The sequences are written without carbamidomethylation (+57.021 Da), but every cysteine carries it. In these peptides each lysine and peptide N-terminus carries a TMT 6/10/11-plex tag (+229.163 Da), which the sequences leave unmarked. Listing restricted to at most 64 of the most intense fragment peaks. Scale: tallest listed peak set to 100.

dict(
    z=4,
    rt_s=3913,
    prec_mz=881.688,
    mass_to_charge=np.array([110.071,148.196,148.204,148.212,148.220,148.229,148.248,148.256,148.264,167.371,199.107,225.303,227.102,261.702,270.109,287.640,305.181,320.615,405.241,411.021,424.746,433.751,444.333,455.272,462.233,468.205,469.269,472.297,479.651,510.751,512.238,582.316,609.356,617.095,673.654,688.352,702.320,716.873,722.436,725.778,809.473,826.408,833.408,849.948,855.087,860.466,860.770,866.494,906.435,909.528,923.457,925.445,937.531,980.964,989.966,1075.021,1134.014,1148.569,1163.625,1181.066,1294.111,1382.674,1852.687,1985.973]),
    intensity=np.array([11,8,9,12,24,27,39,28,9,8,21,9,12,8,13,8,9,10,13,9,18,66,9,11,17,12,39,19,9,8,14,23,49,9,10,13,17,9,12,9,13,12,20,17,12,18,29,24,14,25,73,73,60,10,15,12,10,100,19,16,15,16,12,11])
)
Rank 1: LEHLSGAPEPDGLEPSGPEPHPGAPPPQEAER, secure, 99%
Elemental formula: C151[13C]4H236N41[15N]O52
Monoisotopic mass: 3522.7218 Da
Share of listed intensity explained: 67%
Bonds covered: 16 of 31
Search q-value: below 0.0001
Protein match: Pyridoxal-dependent decarboxylase domain-containing protein 1 (PDXDC1, A0ABI7Y0Y9)
Position in protein: 759-790
Residues the ladder does not order: L1-E2, P8-E9, P10-D11, P15-S16, G17-E19, P20-H21, P22-A24, P26-R32
Peaks accounted for:
110.071	imm. H
199.107	PE-CO internal
227.102	PE internal
270.109	PDG internal
305.181	b3(2+)
405.241	b5(2+)
424.746	b6-H2O(2+)
433.751	b6(2+)
462.233	y8(2+)
468.205	PSGPE internal
469.269	b7(2+)
472.297	b2
512.238	PDGLE internal
582.316	b9(2+)
609.356	b3
688.352	b11(2+)
716.873	b12(2+)
722.436	b4
809.473	b5
826.408	y7
833.408	y16(2+)
866.494	b6
906.435	y8-NH3
923.457	y8
925.445	y18(2+)
937.531	b7
980.964	y19-H2O(2+)
989.966	y19(2+)
1075.021	y21(2+)
1148.569	y11
1163.625	b9
1181.066	y23(2+)
1294.111	y25(2+)
1382.674	y13

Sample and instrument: Sample organism: Felis catus. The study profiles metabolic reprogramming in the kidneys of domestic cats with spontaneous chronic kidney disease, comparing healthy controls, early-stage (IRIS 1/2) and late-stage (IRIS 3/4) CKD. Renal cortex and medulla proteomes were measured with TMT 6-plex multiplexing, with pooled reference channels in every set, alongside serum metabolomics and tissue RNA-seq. Protein digestion was performed with trypsin. Instrument: Orbitrap Fusion Lumos.